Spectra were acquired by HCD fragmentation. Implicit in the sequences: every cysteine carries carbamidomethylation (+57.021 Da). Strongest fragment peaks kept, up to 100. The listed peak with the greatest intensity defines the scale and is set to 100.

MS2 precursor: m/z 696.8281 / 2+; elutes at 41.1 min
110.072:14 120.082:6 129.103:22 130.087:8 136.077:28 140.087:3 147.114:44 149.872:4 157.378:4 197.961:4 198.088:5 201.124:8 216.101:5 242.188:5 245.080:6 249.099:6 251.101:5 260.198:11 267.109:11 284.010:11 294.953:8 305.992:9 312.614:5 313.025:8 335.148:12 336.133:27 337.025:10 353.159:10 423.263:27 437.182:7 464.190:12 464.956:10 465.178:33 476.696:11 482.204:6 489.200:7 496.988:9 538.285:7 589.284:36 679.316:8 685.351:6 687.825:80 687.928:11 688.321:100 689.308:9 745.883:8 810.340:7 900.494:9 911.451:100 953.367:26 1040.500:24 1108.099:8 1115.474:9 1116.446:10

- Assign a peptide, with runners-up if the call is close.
  QSHEPEFDYLK (confident)

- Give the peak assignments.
  688.321 precursor-NH3²⁺ | 911.451 y7 | 687.825 precursor-H2O²⁺ | 147.114 y1 | 589.284 y9²⁺ | 465.178 b4-NH3 | 136.077 Y immonium | 423.263 y3 | 336.133 b3-NH3 | 953.367 b8-NH3 | 1040.500 y8 | 129.103 y1-H2O | 110.072 H immonium | 464.190 b4-H2O | 335.148 b3-H2O | 260.198 y2 | 476.696 b8-H2O²⁺ | 267.109 internal-HE | 353.159 b3 | 130.087 y1-NH3 | 538.285 y4 | 489.200 internal-PEFD | 249.099 internal-HE-H2O | 482.204 b4 | 120.082 F immonium | 216.101 b2 | 242.188 y2-H2O | 198.088 b2-H2O

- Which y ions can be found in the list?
  y1, y2, y3, y4, y7, y8 and y9.

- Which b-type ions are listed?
  b2, b3 and b4.

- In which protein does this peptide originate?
  Serine/threonine-protein phosphatase 2A 55 kDa regulatory subunit B gamma isoform (PPP2R2C, Q9Y2T4), residues 74 to 84 (not unique: other genes encoding it, 3).